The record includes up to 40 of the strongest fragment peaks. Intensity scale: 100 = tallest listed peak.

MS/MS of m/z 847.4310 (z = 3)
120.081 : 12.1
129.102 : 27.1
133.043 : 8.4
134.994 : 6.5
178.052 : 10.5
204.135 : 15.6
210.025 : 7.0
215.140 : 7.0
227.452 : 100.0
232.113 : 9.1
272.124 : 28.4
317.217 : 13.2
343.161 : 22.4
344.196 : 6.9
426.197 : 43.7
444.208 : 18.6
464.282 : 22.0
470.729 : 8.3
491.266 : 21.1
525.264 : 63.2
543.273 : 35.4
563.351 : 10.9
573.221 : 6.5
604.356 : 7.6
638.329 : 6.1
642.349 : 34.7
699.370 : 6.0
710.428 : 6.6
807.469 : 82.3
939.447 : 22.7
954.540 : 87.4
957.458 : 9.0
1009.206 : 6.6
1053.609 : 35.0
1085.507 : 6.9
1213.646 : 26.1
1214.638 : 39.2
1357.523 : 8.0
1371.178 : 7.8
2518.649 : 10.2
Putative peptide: (+57.02)-VDATVVGGNSAGELC(+57.02)VFPFVFLGK
Certainty: 0.70
Measured neutral mass: 2539.271 Da
Matched peaks:
* 204.135 = y2
* 317.217 = y3
* 464.282 = y4
* 563.351 = y5
* 710.428 = y6
* 807.469 = y7
* 954.540 = y8
* 1053.609 = y9
* 1213.646 = y10
* 272.124 = b2
* 343.161 = b3
* 444.208 = b4
* 543.273 = b5
* 642.349 = b6
* 699.370 = b7
* 957.458 = b10
* 1085.507 = b12
* 426.197 = b4-H2O
* 525.264 = b5-H2O
* 939.447 = b10-H2O
* 129.102 = a1
* 344.196 = int VFP
* 491.266 = int VFPF
* 120.081 = immonium F
* 133.043 = immonium C(cam)

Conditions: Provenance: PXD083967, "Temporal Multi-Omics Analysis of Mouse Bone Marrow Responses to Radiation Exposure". Organism of origin: Mus musculus. Digestion of the proteins employed trypsin.